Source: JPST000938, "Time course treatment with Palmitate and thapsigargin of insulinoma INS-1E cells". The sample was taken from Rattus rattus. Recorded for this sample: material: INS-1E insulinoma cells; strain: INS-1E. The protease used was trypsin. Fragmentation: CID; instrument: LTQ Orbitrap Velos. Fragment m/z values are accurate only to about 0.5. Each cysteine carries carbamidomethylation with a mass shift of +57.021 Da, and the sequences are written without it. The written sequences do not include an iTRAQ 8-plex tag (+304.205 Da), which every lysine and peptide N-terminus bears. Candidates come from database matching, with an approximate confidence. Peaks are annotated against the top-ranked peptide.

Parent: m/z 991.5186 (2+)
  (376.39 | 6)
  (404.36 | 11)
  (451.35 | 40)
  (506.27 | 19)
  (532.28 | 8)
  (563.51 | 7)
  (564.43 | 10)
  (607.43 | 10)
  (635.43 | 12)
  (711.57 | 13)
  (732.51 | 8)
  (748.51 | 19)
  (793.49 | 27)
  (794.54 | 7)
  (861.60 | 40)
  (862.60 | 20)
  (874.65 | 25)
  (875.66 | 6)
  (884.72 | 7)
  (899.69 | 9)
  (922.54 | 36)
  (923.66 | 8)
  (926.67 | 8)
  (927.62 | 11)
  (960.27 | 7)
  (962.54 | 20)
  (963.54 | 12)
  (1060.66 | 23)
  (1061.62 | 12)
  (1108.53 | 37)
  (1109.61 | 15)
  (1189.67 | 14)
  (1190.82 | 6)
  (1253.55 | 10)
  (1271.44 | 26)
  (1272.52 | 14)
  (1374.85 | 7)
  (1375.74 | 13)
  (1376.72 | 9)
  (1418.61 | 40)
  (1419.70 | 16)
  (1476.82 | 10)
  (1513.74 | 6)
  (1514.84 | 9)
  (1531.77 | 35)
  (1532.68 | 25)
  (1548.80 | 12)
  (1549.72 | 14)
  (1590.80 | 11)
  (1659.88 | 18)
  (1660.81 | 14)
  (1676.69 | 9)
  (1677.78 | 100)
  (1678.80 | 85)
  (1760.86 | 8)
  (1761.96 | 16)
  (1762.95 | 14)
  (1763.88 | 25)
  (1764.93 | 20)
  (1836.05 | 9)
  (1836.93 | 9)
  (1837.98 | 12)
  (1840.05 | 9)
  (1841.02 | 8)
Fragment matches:
b10 1418.61
y1 451.35
b8 1108.53
b6 922.54
b11 1531.77
b5 793.49
b9 1271.44
b11 iso1 1532.68
y4 874.65
y6 1060.66
b7-17 962.54
b2 506.27
b10 iso1 1419.70
b8 iso1 1109.61
b9 iso1 1272.52
y7 1189.67
y3 711.57
y9 1375.74
y6 iso1 1061.62
b7-17 iso1 963.54
y11 1590.80
y2 564.43
b9-18 1253.55
y10 1476.82
b3 607.43
y9 iso1 1376.72
b11-17 1514.84
b6 iso1 923.66
b5 iso1 794.54
y4 iso1 875.66
y7 iso1 1190.82
b11-18 1513.74
Match: SNTGEEGEYFLK (high, 99%)
Mods: only the fixed ones; Monoisotopic mass: 1981.0254 Da; Error: -1.4 ppm; Matched intensity: 50%; Bond coverage: 9 of 11; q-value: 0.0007; From protein: NOVA alternative splicing regulator 2 (Nova2, F1M4H5); Residues: 89-100; Observed mass: 1981.023 Da